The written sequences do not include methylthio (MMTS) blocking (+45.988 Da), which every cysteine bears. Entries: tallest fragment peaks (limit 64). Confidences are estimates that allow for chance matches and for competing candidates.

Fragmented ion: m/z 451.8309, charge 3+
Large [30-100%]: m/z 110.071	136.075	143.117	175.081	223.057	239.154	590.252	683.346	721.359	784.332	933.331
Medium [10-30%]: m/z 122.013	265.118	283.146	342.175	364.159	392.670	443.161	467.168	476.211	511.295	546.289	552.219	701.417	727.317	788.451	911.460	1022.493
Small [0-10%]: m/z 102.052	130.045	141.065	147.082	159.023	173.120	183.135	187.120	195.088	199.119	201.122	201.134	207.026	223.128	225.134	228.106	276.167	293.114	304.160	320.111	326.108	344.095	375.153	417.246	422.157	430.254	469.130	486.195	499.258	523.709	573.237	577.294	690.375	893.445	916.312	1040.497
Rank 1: TCGLCGHNDGER (0.99)
Modifications: only the fixed ones
Molecular formula: C49H80N18O19S4
Theoretical neutral mass: 1352.4730 Da
Order not shown by the fragments: T1-C2, D9-G10, E11-R12
Peak annotations: imm H at 110.071, a2+ at 223.057, y2+ at 304.160, internal-CGL at 320.111, y6++ at 364.159, y7++ at 392.670, y8++ at 467.168, y4+ at 476.211, y9++ at 523.709, y10++ at 552.219, y5+ at 590.252, y6+ at 727.317, y7+ at 784.332, y8-NH3+ at 916.312, y8+ at 933.331

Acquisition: Sample from Acipenser baerii. Digestion of the proteins employed trypsin. Acquisition was done on Orbitrap Exploris 480.